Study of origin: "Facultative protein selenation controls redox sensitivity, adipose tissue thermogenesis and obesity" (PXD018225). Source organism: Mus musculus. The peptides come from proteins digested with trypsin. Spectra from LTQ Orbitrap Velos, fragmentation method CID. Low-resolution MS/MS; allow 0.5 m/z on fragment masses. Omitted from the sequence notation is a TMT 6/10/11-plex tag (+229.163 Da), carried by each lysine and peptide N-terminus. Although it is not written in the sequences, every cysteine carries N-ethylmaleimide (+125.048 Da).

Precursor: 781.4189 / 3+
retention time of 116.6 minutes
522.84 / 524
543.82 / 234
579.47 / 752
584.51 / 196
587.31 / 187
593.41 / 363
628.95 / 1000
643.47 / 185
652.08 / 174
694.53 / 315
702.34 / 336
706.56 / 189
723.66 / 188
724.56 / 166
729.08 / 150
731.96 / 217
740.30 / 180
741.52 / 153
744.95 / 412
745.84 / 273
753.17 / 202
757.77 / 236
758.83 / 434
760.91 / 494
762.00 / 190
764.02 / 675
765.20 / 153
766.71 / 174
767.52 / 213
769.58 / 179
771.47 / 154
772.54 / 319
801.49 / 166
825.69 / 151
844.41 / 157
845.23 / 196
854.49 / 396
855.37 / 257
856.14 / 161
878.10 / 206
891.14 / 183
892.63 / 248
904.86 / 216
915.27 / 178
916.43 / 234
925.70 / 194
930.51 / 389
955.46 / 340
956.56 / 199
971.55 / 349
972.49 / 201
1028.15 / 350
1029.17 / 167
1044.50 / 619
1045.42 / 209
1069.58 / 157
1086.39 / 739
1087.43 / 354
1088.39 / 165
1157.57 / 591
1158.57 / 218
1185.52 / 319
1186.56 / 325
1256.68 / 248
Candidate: MLLDPMGGIVMTND[Dehydrated]GNAILR [80%]
Ion assignments:
522.84 / 524 ?
543.82 / 234 y10²⁺
579.47 / 752 ?
584.51 / 196 ?
587.31 / 187 b3
593.41 / 363 y11²⁺
628.95 / 1000 b10²⁺
643.47 / 185 y6
652.08 / 174 ?
694.53 / 315 b11²⁺
702.34 / 336 b4
706.56 / 189 ?
723.66 / 188 ?
724.56 / 166 ?
729.08 / 150 ?
731.96 / 217 ?
740.30 / 180 y7
741.52 / 153 ?
744.95 / 412 b12²⁺
745.84 / 273 ?
753.17 / 202 ?
757.77 / 236 ?
758.83 / 434 ?
760.91 / 494 ?
762.00 / 190 ?
764.02 / 675 ?
765.20 / 153 ?
766.71 / 174 ?
767.52 / 213 ?
769.58 / 179 ?
771.47 / 154 a5
772.54 / 319 y15²⁺
801.49 / 166 ?
825.69 / 151 ?
844.41 / 157 ?
845.23 / 196 ?
854.49 / 396 y8
855.37 / 257 y8 isotope
856.14 / 161 ?
878.10 / 206 ?
891.14 / 183 ?
892.63 / 248 ?
904.86 / 216 ?
915.27 / 178 ?
916.43 / 234 ?
925.70 / 194 ?
930.51 / 389 b6
955.46 / 340 y9
956.56 / 199 y9 isotope
971.55 / 349 b17²⁺
972.49 / 201 ?
1028.15 / 350 b18²⁺
1029.17 / 167 ?
1044.50 / 619 b8
1045.42 / 209 b8 isotope
1069.58 / 157 ?
1086.39 / 739 y10
1087.43 / 354 y10 isotope
1088.39 / 165 ?
1157.57 / 591 b9
1158.57 / 218 b9 isotope
1185.52 / 319 y11
1186.56 / 325 ?
1256.68 / 248 b10